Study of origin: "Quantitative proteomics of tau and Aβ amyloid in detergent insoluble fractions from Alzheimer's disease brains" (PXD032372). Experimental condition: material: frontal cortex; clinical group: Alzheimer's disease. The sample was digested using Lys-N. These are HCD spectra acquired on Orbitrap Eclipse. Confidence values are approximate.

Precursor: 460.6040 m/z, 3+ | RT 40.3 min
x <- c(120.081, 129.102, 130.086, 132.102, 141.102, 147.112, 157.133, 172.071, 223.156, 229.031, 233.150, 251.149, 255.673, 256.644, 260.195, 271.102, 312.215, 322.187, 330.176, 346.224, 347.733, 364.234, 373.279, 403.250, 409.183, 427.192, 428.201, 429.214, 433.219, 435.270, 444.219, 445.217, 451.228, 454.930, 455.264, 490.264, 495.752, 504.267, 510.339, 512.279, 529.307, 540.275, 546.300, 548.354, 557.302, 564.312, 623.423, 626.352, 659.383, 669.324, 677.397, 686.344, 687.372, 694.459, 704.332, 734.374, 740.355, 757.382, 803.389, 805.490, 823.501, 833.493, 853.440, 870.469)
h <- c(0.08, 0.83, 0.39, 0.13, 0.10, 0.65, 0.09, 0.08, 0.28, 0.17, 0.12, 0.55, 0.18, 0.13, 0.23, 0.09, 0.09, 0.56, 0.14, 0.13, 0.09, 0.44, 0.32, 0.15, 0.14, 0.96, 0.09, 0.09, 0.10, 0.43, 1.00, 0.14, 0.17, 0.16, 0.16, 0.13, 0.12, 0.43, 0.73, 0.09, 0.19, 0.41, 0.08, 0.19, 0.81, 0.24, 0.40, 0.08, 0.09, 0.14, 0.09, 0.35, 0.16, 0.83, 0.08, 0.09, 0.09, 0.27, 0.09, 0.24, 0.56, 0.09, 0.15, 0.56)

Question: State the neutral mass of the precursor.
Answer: 1378.790 Da; that is (m/z − 1.00728) times 3.

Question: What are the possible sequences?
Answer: KGSGNLEAIHIIK
ID confidence: near certain, 99%

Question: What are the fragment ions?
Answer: y1 (147.112); y2 (260.195); y3 (373.279); y4 (510.339); y4^2 (255.673); y5 (623.423); y5^2 (312.215); y6 (694.459); y6^2 (347.733); y7 (823.501); y12^2 (626.352); b4 (330.176); b5 (444.219); b6 (557.302); b7 (686.344); b8 (757.382); b9 (870.469); b10^2 (504.267); y1-H2O (129.102); y1-NH3 (130.086); y7-H2O (805.490); y7-H2O^2 (403.250); b5-NH3 (427.192); b6-NH3 (540.275); b7-NH3 (669.324); b8-NH3 (740.355); b9-NH3 (853.440); b10-NH3^2 (495.752); a6 (529.307); p-NH3^3 (454.930); int. GN (172.071); int. IH-CO (223.156); int. IH (251.149); int. AIH (322.187); int. IHI (364.234); int. AIHI (435.270); int. EAIH (451.228); p-NH3^3 iso1 (455.264)

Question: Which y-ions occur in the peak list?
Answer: y1, y2, y3, y4, y5, y6, y7 and y12.

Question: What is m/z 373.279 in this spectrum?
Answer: m/z 373.279 is labelled y3, which refers to the last 3 residues (IIK), charge 1+.